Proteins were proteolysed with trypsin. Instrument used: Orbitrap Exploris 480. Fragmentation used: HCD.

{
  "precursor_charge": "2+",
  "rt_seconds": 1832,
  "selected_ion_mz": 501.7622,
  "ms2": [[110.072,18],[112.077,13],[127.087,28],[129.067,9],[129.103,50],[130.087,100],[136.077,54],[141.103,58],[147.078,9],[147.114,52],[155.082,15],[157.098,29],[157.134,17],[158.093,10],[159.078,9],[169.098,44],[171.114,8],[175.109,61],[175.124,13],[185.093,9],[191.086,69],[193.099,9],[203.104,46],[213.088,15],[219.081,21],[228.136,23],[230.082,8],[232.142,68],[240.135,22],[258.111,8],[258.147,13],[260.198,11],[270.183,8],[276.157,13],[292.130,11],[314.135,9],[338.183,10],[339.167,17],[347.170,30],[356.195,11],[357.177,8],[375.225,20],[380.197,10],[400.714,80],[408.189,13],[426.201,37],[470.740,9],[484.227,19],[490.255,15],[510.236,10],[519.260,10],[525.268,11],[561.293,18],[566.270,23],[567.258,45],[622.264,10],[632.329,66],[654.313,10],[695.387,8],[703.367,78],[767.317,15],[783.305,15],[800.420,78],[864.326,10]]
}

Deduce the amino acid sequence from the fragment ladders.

The precursor ion (m/z 501.7622, charge 2+) has a neutral mass of 1001.510 Da.

y ladder (C-terminus first), start = water + proton (19.018):
y1 147.114: +128.096 = K
y2 276.157: +129.043 = E
y3 375.225: +99.068 = V
y4 490.255: +115.030 = D
y5 561.293: +71.038 = A
y6 632.329: +71.036 = A
y7 703.367: +71.038 = A
y8 800.420: +97.053 = P
From the last y ion to the intact peptide (MH+): 202.10 = a gap consistent with A + M, or T + T

Putting the steps together: [202.10]PAAADVEK. This is not a full sequence.

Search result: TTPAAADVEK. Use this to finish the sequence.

202.10 Da is TT, whose residues add up to 202.095.
Peptide mass: 1001.503 Da (calculated).

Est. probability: 0.99
Peaks accounted for:
130.087 y1-NH3
400.714 y8^2
703.367 y7
800.420 y8
632.329 y6
175.109 a2
147.114 y1
129.103 y1-H2O
203.104 b2
426.201 PAAAD internal
240.135 PAA internal
375.225 y3
561.293 y5
490.255 y4
276.157 y2
258.147 y2-H2O
525.268 PAAADV internal
185.093 b2-H2O
258.111 AAD internal
357.177 AADV internal